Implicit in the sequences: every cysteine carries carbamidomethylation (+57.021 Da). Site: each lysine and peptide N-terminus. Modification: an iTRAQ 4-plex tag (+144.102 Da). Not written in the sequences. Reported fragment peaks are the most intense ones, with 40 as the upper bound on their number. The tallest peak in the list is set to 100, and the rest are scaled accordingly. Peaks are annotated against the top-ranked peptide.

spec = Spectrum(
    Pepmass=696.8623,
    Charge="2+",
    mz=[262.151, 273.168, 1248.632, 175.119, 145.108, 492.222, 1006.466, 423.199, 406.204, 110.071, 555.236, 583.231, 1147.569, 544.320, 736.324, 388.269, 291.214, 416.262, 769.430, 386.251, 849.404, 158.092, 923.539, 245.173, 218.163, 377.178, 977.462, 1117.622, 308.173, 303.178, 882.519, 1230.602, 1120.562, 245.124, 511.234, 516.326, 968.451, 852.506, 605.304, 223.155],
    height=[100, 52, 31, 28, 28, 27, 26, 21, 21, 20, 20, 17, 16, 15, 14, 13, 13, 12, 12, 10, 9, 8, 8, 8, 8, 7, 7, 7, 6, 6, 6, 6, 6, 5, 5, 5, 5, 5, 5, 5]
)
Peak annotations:
175.119  y1
406.204  y4
736.324  y7
849.404  y8
977.462  y9
1147.569  y11
303.178  b2
416.262  b3
544.320  b4
158.092  y1-NH3
218.163  a1
388.269  a3
516.326  a4
145.108  cleaved tag
Candidate: TGLQLSQDSSGR
Confidence: 99%
Also possible: -
Modifications: only the fixed ones
Theoretical neutral mass: 1391.7127 Da
Precursor error: -1.9 ppm
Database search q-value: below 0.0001
Organism: Mus musculus
Order not shown by the fragments: S6-D8, S9-G11

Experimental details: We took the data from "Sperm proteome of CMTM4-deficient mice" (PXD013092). Biological source: Mus musculus. Conditions of this sample: material: sperm; itraq mix: Cmtm4 knockout and wild type. Enzyme used for proteolysis: trypsin. Instrument for these spectra: Q Exactive.